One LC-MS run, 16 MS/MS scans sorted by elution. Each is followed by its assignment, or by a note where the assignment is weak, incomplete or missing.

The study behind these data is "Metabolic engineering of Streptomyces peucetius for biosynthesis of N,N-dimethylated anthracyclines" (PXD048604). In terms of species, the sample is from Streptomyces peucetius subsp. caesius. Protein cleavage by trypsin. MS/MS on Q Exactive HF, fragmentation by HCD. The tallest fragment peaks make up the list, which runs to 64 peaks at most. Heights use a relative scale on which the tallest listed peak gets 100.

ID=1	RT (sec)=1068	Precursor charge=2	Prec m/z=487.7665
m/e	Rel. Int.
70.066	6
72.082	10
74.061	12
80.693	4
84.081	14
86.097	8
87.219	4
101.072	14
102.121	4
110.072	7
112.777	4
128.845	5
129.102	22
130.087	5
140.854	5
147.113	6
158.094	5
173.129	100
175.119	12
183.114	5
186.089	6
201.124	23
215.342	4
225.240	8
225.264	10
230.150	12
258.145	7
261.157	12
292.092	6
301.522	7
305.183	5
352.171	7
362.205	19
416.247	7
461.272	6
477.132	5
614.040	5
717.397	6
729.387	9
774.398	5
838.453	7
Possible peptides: no confident match
Measured neutral mass: 973.518 Da

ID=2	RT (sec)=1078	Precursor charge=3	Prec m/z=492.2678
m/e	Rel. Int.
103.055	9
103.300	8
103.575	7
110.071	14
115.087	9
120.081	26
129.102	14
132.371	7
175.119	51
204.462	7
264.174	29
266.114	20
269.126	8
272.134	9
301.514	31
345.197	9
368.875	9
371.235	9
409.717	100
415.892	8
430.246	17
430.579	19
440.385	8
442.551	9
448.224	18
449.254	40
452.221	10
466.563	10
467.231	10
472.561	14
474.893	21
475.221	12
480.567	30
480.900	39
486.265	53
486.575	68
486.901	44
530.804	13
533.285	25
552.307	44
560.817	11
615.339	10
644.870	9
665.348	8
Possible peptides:
1. EGPAPGRPADRPVR	75%
Measured neutral mass: 1473.782 Da
Labelled peaks:
precursor-H2O³⁺ 486.265
y1 175.119
y10-NH3²⁺ 552.307
y13³⁺ 449.254
y4²⁺ 264.174
b3-H2O 266.114
y12³⁺ M+1 430.579
y12³⁺ 430.246
y10²⁺ 560.817
b5 452.221
y3 371.235
y12²⁺ 644.870
b7 665.348

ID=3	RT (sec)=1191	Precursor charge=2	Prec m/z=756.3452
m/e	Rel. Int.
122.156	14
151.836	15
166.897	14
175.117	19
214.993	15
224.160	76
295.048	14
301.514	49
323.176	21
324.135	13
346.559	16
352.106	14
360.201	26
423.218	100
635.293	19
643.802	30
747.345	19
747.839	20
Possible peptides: not identified
Measured neutral mass: 1510.676 Da

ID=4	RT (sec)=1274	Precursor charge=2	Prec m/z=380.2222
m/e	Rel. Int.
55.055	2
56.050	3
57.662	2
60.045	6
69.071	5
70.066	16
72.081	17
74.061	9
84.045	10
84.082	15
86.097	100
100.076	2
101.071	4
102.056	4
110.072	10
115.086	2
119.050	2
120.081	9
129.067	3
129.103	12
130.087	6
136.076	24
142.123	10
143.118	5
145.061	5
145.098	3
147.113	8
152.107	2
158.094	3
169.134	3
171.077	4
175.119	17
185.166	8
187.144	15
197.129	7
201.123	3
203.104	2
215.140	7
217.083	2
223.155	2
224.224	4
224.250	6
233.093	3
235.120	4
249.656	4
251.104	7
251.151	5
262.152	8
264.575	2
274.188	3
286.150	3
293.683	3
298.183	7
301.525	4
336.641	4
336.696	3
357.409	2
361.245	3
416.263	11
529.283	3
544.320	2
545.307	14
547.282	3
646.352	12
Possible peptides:
1. TLEAAVR	45%
Measured neutral mass: 758.430 Da
Labelled peaks:
imm L/I 86.097
imm V 72.081
y1 175.119
a2 187.144
y5 545.307
y4 416.263
imm E-H2O 84.045
a1 74.061
b2 215.140
b2-H2O 197.129
imm E 102.056
y1-NH3 158.094
y2 274.188

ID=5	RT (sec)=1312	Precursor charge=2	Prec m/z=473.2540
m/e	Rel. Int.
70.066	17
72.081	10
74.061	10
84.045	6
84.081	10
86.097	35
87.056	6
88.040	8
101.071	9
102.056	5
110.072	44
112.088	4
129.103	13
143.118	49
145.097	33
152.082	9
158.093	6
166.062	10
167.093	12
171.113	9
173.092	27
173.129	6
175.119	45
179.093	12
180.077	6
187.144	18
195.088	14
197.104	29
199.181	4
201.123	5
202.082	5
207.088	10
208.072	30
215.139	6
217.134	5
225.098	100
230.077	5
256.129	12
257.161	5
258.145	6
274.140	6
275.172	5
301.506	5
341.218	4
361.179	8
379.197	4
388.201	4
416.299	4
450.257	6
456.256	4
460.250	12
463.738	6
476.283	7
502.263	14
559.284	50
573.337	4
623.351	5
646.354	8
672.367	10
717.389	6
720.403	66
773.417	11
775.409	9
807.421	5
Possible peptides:
1. TATLGPTER	85%
Theoretical neutral mass: 944.4927 Da
Share of listed intensity explained: 32%
Measured neutral mass: 944.493 Da
Order not shown by the fragments: T1-A2, P6-E8
Labelled peaks:
y5 559.284
y1 175.119
imm L/I 86.097
a2 145.097
b2 173.092
imm P 70.066
y4 502.263
b3-H2O 256.129
y7 773.417
y6 672.367
a1 74.061
b3 274.140
imm E-H2O 84.045
y1-NH3 158.093
imm E 102.056
imm R-NH3 112.088

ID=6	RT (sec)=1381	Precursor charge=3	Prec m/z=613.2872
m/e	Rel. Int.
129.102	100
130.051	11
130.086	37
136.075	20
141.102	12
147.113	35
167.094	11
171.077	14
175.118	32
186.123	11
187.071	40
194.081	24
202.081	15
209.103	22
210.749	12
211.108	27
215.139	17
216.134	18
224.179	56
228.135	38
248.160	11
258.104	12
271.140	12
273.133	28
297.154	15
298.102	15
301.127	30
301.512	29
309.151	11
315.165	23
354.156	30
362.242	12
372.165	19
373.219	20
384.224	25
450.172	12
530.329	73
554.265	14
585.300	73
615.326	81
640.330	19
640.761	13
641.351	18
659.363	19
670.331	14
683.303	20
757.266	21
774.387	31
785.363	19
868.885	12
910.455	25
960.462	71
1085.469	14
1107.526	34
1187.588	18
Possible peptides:
1. VQEGESTFGEDEPASKK	99%
Theoretical neutral mass: 1836.8378 Da
Share of listed intensity explained: 37%
Measured neutral mass: 1836.840 Da
Order not shown by the fragments: V1-Q2, E3-T7, G9-E10, P13-A14, S15-K16
Labelled peaks:
y1-H2O 129.102
y5 530.329
y9 960.462
b2 228.135
y1-NH3 130.086
y1 147.113
y10 1107.526
y7 774.387
b2-NH3 211.108
int PASK 384.224
y6 659.363
y6-H2O 641.351
y10²⁺ 554.265
y3 362.242

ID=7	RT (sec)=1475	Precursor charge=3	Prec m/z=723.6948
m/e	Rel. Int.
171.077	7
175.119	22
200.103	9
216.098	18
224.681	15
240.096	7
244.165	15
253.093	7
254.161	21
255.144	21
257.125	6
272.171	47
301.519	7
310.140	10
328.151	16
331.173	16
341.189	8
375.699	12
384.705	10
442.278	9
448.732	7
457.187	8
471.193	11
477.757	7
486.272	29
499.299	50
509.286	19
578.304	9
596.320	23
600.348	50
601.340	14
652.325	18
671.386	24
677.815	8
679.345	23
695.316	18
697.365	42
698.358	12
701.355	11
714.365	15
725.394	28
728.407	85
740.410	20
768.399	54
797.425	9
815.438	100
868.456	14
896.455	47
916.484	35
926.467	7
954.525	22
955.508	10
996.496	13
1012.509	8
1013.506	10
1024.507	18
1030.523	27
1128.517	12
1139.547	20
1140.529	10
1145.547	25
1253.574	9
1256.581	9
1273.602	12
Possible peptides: no peptide assigned
Measured neutral mass: 2168.063 Da

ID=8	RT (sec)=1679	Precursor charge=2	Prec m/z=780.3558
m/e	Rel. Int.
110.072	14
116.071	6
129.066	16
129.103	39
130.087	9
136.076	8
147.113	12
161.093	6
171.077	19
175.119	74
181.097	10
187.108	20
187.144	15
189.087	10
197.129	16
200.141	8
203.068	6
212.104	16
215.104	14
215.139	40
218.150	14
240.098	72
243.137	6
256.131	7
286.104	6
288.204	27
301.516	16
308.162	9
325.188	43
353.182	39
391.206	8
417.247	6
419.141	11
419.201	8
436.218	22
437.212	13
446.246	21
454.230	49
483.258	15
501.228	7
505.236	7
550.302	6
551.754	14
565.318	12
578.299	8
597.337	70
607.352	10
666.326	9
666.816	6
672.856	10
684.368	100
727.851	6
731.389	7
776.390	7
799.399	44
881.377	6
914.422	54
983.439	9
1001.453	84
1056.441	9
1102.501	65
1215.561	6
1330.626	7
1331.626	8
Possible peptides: no peptide assigned
Measured neutral mass: 1558.697 Da

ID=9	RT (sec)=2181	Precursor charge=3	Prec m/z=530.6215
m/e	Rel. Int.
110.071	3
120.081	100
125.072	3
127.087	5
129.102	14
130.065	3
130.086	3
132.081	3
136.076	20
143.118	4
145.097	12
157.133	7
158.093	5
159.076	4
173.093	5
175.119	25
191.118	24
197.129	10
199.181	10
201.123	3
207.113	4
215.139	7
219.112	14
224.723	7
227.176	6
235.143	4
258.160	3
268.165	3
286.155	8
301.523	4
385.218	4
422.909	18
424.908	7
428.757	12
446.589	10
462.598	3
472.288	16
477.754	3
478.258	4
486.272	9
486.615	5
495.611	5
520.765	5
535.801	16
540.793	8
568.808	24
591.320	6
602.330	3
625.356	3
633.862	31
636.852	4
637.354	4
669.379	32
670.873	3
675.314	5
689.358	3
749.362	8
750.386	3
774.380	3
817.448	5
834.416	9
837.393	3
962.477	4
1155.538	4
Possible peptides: unidentified
Measured neutral mass: 1588.843 Da

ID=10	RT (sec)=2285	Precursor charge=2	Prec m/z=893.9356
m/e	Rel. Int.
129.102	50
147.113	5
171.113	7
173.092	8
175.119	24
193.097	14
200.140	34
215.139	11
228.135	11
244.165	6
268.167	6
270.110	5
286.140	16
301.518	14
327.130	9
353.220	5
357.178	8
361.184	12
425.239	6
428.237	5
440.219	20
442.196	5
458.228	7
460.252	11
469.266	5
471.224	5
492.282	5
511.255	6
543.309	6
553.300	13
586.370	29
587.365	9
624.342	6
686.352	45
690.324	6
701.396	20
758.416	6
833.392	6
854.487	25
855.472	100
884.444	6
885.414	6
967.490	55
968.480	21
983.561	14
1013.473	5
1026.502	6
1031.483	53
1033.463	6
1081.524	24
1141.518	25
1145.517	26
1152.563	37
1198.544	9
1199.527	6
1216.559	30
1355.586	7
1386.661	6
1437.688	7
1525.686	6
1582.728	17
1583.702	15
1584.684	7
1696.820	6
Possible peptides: no reliable match
Measured neutral mass: 1785.857 Da

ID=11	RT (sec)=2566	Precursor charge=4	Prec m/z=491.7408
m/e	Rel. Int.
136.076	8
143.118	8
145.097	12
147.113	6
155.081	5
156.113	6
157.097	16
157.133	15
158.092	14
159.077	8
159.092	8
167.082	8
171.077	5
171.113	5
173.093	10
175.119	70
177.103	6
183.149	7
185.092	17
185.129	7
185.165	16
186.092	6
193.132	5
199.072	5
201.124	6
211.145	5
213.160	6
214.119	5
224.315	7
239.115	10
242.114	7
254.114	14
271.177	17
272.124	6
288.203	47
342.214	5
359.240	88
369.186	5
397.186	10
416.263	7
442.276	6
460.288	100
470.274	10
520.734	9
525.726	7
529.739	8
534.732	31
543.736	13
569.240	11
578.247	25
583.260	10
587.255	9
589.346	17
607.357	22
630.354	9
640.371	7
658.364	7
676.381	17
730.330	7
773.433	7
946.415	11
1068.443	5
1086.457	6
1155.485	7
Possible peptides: none found
Measured neutral mass: 1962.934 Da

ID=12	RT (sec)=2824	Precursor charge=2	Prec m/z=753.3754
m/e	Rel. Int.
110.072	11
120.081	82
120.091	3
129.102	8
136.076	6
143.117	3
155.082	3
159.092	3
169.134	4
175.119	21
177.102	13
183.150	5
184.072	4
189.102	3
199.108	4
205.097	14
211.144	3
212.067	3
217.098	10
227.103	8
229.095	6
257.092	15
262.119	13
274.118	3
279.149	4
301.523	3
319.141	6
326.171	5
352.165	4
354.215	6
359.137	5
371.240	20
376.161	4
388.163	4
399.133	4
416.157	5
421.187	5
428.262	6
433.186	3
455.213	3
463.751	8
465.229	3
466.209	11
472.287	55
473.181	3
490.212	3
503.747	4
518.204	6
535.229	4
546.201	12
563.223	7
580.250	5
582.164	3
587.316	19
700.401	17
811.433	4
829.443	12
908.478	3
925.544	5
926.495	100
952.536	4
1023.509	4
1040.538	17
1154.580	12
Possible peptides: none found
Measured neutral mass: 1504.736 Da

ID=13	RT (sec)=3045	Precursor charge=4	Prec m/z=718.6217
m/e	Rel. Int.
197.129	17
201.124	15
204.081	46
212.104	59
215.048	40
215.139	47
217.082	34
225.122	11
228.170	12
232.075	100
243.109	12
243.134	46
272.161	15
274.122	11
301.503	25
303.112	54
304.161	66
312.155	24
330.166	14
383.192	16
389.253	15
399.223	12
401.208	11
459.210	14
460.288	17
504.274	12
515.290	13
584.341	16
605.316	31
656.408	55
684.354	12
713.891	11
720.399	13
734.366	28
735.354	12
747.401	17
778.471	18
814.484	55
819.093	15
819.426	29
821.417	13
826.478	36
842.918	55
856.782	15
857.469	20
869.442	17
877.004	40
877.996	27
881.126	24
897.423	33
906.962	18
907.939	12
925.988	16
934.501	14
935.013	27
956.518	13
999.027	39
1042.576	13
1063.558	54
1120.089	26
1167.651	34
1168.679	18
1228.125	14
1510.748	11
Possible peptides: no reliable match
Measured neutral mass: 2870.458 Da

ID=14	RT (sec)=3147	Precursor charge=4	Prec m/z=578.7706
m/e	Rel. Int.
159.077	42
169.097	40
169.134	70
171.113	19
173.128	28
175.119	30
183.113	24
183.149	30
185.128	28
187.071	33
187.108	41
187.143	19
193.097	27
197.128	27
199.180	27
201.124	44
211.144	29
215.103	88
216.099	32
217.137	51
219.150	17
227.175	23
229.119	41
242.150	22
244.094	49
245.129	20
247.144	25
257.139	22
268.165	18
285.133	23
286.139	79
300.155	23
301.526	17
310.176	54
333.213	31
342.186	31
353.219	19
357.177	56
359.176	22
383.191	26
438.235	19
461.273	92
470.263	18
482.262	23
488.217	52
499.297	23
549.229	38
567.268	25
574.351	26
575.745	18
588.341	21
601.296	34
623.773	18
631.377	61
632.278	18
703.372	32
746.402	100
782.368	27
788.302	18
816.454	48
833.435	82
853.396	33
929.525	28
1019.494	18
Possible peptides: not identified
Measured neutral mass: 2311.053 Da

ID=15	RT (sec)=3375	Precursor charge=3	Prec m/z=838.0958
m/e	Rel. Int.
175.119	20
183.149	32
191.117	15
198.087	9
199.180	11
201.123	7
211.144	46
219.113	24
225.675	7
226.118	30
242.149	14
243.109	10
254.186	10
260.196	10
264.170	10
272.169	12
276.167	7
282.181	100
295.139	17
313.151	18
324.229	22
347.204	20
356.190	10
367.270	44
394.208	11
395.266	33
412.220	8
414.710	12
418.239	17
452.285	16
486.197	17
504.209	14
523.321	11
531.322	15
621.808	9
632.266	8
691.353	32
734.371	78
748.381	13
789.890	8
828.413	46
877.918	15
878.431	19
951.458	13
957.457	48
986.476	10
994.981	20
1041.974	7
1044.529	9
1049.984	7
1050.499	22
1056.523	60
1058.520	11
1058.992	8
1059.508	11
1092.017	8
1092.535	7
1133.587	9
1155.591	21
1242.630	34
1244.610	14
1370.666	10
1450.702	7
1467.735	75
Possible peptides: unidentified
Measured neutral mass: 2511.266 Da

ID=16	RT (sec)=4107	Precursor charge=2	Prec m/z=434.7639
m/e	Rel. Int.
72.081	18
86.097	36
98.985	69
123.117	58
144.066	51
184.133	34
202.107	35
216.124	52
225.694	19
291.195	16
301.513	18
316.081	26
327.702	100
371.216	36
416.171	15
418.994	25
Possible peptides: unassigned
Measured neutral mass: 867.513 Da